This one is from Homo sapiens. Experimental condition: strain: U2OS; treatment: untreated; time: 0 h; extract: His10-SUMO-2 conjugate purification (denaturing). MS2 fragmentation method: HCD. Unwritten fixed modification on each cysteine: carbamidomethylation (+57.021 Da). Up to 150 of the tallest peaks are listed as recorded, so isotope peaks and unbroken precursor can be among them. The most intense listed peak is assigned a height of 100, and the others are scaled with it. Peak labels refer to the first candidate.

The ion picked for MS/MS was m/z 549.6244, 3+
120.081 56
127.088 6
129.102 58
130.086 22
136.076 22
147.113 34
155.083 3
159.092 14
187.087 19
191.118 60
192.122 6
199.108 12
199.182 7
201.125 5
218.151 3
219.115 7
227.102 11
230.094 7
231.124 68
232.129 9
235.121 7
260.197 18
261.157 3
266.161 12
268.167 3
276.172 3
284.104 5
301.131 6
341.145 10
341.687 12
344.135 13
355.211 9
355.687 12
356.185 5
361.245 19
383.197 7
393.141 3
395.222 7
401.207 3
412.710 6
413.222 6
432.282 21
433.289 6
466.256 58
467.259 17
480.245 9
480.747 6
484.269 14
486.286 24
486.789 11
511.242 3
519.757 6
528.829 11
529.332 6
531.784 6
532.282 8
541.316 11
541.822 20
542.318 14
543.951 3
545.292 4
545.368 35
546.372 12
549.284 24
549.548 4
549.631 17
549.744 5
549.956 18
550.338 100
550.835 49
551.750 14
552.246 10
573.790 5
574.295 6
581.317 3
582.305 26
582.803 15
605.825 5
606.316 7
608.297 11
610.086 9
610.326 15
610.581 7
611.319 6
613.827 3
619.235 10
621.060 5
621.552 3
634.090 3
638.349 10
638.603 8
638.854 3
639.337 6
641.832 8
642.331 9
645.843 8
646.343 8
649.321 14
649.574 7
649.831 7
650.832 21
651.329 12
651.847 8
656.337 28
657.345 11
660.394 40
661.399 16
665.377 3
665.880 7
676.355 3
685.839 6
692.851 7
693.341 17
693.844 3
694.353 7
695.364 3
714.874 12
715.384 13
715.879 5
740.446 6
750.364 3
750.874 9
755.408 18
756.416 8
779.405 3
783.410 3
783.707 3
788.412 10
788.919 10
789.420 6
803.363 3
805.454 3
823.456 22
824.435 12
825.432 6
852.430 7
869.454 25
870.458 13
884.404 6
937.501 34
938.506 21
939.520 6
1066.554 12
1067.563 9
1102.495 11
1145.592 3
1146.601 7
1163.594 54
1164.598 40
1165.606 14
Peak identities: 147.113 (y1 +K), 260.197 (y2 +L), 361.245 (y3 +T), 432.282 (y4 +A), 545.368 (y5 +L), 660.394 (y6 +D), 823.456 (y7 +Y), 937.501 (y8 +N), 1066.554 (y9 +E), 1163.594 (y10 +P), 582.305 (y10++), 650.832 (y11++ +H), 714.874 (y12++ +K), 788.412 (y13++ +F), 219.115 (b2 +AF), 484.269 (b4 +KH), 581.317 (b5 +P), 355.687 (b6++ +E), 412.710 (b7++ +N), 1102.495 (b9 +YD), 551.750 (b9++), 608.297 (b10++ +L), 750.874 (b13++ +ATL), 129.102 (y1-H2O), 130.086 (y1-NH3), 805.454 (y7-H2O), 1145.592 (y10-H2O), 573.790 (y10-NH3++), 641.832 (y11-H2O++), 779.405 (y13-H2O++), 466.256 (b4-H2O), 693.341 (b6-NH3), 191.118 (a2), 543.951 (precursor-NH3+++), 199.108 (int(PE-CO)), 227.102 (int(PE)), 235.121 (int(HP)), 266.161 (int(KH)), 276.172 (int(FK)), 341.145 (int(PEN)), 393.141 (int(NYD)), 619.235 (int(PENYD)), 120.081 (immonium F), 136.076 (immonium Y), 192.122 (a2 iso1), 356.185 (b6++ iso1), 433.289 (y4 iso1), 467.259 (b4-H2O iso1), 546.372 (y5 iso1), 574.295 (y10-NH3++ iso1), 582.803 (y10++ iso1), 642.331 (y11-H2O++ iso1), 651.329 (y11++ iso1), 661.399 (y6 iso1), 788.919 (y13++ iso1), 789.420 (y13++ iso2), 938.506 (y8 iso1), 1067.563 (y9 iso1), 1164.598 (y10 iso1), 1165.606 (y10 iso2)
Best hit: AFKHPENYDLATLK, confident
Mass error: +3.0 ppm
Backbone bonds with an ion: 13 of 13
Species: Homo sapiens
Observed mass: 1645.851 Da